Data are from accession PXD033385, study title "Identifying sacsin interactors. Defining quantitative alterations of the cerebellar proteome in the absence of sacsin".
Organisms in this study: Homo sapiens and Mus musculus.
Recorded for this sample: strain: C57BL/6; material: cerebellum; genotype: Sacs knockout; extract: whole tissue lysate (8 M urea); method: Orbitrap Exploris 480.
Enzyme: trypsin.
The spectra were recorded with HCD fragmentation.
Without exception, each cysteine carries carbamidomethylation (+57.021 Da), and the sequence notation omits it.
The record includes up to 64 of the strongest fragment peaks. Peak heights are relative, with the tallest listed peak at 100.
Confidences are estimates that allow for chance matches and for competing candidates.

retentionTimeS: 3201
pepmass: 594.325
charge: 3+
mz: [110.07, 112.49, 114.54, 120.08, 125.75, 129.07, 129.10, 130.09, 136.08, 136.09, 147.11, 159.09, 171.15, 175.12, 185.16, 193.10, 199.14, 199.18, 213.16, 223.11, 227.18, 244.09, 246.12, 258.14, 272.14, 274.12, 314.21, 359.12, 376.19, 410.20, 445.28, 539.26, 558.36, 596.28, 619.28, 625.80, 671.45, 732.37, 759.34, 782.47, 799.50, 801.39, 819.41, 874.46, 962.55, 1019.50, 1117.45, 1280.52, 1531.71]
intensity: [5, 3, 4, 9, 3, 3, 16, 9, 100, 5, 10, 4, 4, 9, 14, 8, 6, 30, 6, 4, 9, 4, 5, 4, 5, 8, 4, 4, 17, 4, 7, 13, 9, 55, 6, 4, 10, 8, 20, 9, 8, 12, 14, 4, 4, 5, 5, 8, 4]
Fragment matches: 147.11 is y1 +K, 445.28 is y4 +GLQ, 558.36 is y5 +L, 671.45 is y6 +L, 799.50 is y7 +Q, 962.55 is y8 +Y, 619.28 is b5, 732.37 is b6 +L, 819.41 is b7 +S, 410.20 is b7 2+, 129.10 is y1-H2O, 130.09 is y1-NH3, 258.14 is y2-NH3, 782.47 is y7-NH3, 801.39 is b7-H2O, 136.08 is imm Y
Likeliest peptide: M(ox)RVESLSYQLLGLQK
Estimated confidence: confident
PTMs: oxidation on M1
Formula: C78H133N21O24S
Theoretical neutral mass: 1779.9553 Da
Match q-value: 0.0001
Source protein: Lamin-B2 (Lmnb2, P21619)
Residues: 290-304
Observed mass: 1779.953 Da
Order not shown by the fragments: M1-S5, G12-Q14
Further peaks fit a co-eluting peptide: LISWYDNEYGYSNR, charge 3, m/z 593.94; its peaks: 175.12 is y1, 227.18 is b2, 314.21 is b3, 376.19 is y3, 539.26 is y4, 596.28 is y5, 759.34 is y6, 1117.45 is y9, 1280.52 is y10